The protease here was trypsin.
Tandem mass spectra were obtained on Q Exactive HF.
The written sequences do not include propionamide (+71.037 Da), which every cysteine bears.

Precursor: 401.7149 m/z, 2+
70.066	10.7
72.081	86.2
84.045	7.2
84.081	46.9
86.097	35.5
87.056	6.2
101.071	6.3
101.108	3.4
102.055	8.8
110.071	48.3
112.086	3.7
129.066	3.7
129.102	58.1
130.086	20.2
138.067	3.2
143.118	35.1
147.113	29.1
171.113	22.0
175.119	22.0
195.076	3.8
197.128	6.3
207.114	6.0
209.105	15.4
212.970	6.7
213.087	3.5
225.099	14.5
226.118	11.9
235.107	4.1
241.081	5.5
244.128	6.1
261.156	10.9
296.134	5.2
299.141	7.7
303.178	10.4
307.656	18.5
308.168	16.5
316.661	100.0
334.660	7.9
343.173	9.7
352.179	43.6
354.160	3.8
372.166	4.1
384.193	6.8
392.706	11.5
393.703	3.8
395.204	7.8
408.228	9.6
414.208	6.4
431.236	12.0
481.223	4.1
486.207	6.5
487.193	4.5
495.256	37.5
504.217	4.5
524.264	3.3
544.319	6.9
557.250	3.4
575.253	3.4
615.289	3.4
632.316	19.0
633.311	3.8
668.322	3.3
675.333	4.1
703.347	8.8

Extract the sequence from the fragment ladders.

In neutral form, the 2+ precursor at m/z 401.7149 has a mass of 801.415 Da.

y ions, from the C-terminus, starting at water plus a proton (19.018):
y1 147.113: +128.095 = K
y2 261.156: +114.043 = N
y3 408.228: +147.072 = F
y4 495.256: +87.028 = S
y5 632.316: +137.060 = H
y6 703.347: +71.031 = A
Intact peptide (MH+) less the final y ion: 99.08 = V

b ions: N-terminus first, starting mass one proton (1.007):
b2 171.113: +170.106 = a gap consistent with A + V, or G + L/I
b3 308.168: +137.055 = H
b4 395.204: +87.036 = S
From the final b ion to the whole peptide (MH+ minus water): 389.21 = an unread stretch

The peptide comes out as VAHSFNK, calculated mass 801.413 Da.

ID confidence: 99%
Peak identities:
316.661 → y5^2
72.081 → V immonium
129.102 → y1-H2O
110.071 → H immonium
84.081 → K-NH3 immonium
352.179 → y6^2
495.256 → y4
143.118 → a2
147.113 → y1
171.113 → b2
130.086 → y1-NH3
632.316 → y5
307.656 → y5-H2O^2
308.168 → b3
209.105 → int AH
225.099 → int HS
392.706 → precursor-H2O^2
261.156 → y2
343.173 → y6-H2O^2
408.228 → y3
703.347 → y6
395.204 → b4
486.207 → int HSFN
87.056 → N immonium
244.128 → y2-NH3
207.114 → int SF-CO
296.134 → int AHS
235.107 → int SF
372.166 → int HSF
615.289 → y5-NH3
101.108 → K immonium
524.264 → b5-H2O